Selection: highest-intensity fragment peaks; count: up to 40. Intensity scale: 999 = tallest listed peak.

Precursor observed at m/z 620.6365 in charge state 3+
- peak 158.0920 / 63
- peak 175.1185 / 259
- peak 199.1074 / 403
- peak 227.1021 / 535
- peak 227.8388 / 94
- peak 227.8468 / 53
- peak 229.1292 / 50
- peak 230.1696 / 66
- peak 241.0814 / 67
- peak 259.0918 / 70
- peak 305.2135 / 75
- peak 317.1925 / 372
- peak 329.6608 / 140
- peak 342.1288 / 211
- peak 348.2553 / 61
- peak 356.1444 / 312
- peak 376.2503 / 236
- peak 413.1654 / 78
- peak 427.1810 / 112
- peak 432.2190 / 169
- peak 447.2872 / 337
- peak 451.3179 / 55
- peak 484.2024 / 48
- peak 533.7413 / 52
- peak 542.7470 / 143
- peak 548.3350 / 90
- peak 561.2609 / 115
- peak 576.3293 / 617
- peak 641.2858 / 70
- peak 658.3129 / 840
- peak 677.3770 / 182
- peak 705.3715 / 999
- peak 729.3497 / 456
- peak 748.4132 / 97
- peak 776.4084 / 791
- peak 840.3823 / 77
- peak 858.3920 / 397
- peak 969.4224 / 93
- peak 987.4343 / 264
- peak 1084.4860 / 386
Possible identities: {"[+304.2071]-AAEEAPEEAPEDAAR": 0.99}
Modified residues: a TMTpro tag on the N-terminus; Elemental formula: C71[13C]7H123N19[15N]2O31; Matched intensity: 97%; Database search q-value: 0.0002; Neutral mass: 1858.888 Da
Labelled peaks: b4+ 705.3715, y6+ 658.3129, b5+ 776.4084, b3+ 576.3293, internal PE 227.1021, y7+ 729.3497, internal PE-CO 199.1074, y8+ 858.3920, y10+ 1084.4860, y3+ 317.1925, b2+ 447.2872, internal PEE 356.1444, y9+ 987.4343, y1+ 175.1185, b1+ 376.2503, internal PED 342.1288, a4+ 677.3770, y4+ 432.2190, y10++ 542.7470, y6++ 329.6608, y5+ 561.2609, internal EEAP 427.1810, a5+ 748.4132, y9-H2O+ 969.4224, a3+ 548.3350, internal APED 413.1654, y8-H2O+ 840.3823, intact tag 305.2135, internal EE 259.0918, y6-NH3+ 641.2858, internal EE-H2O 241.0814, y1-NH3+ 158.0920, a1+ 348.2553, y10-H2O++ 533.7413, y2-NH3+ 229.1292, internal PEDAA 484.2024

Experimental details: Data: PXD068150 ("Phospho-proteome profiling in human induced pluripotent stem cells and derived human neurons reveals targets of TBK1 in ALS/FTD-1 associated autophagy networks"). Taxon: Homo sapiens. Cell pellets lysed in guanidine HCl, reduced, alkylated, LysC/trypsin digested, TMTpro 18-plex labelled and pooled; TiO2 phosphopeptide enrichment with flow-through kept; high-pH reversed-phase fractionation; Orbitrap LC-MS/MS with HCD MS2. Conditions of this sample: method: TMTpro 18-plex, Orbitrap HCD MS2. The protease used was trypsin. Ions fragmented via HCD.